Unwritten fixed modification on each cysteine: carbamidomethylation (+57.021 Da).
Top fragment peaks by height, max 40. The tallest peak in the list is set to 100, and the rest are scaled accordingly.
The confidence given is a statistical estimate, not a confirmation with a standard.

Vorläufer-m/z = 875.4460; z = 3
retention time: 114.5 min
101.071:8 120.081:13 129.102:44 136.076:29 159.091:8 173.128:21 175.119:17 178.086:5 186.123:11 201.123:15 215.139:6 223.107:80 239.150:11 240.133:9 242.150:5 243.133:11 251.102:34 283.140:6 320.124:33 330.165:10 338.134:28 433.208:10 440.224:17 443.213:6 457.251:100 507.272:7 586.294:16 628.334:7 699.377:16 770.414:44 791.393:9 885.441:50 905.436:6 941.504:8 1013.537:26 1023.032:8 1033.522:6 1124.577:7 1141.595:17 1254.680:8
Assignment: SYSLEYGKAELEIQKDALEPGQR - high, 99%
Formula: C115H182N30O40 | Monoisotopic mass: 2623.3130 Da | Precursor error: +1.2 ppm | Share of listed intensity explained: 85% | Bonds covered: 13 of 22 | Protein: Adenine phosphoribosyltransferase (APRT, P07741) | Residues: 100-122 | Taxon: Homo sapiens | Precursor neutral mass: 2623.316 Da | Order taken from the database: S1-Y2, L4-E5, G7-E12, P20-Q22
Marked peaks:
mz,ion
175.119,y1
457.251,y4
586.294,y5
699.377,y6
770.414,y7
885.441,y8
1013.537,y9
507.272,y9++
1141.595,y10
1254.680,y11
941.504,y17++
1023.032,y18++
251.102,b2
338.134,b3
440.224,y4-NH3
1124.577,y10-NH3
320.124,b3-H2O
433.208,b4-H2O
223.107,a2
173.128,int SL-CO
186.123,int GK
201.123,int SL
215.139,int LE-CO
242.150,int IQ
243.133,int LE
283.140,int PGQ
330.165,int SLE
443.213,int AELE
101.071,immonium Q
136.076,immonium Y

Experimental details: This sample is of Homo sapiens origin. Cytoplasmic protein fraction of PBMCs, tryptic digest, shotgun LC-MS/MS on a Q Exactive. Conditions of this sample: material: peripheral blood mononuclear cells; treatment: inflammatory stimulation plus dexamethasone; extract: cytoplasmic proteins. Fragmented using HCD.